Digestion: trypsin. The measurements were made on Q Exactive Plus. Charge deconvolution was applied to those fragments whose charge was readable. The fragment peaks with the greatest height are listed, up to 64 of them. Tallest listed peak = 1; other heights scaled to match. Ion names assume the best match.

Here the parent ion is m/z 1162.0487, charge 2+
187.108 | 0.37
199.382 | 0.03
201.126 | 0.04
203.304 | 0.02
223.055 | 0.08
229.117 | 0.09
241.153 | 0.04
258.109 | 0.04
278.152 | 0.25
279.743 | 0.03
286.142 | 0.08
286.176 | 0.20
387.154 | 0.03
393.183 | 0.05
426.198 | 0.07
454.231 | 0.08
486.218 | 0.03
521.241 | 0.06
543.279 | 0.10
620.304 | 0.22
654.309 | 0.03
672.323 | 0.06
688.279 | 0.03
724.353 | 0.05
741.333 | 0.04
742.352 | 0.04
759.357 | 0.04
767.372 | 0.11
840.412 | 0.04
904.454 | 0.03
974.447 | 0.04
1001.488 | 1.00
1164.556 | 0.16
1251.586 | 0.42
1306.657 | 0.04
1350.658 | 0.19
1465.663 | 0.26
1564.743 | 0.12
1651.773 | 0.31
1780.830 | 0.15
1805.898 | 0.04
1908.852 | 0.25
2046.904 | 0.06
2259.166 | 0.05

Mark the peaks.
278.15: y2 +MK; 393.18: y3 +D; 521.24: y4 +Q; 620.30: y5 +V; 767.37: y6 +F; 1001.49: y8 +PH; 1164.56: y9 +Y; 1251.59: y10 +S; 1350.66: y11 +V; 1465.66: y12 +D; 1564.74: y13 +V; 1651.77: y14 +S; 1780.83: y15 +E; 1908.85: y17 +GA; 187.11: b2 +SV; 286.18: b3 +V; 543.28: b6 +EGA; 672.32: b7 +E; 759.36: b8 +S; 454.23: b5-H2O; 654.31: b7-H2O; 741.33: b8-H2O; 840.41: b9-H2O; 229.12: internal-VE; 258.11: internal-EGA; 286.14: internal-VEG; 387.15: internal-EGAE

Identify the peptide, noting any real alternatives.
SVVEGAESVDVSYPHFVQDMK
How sure: 0.99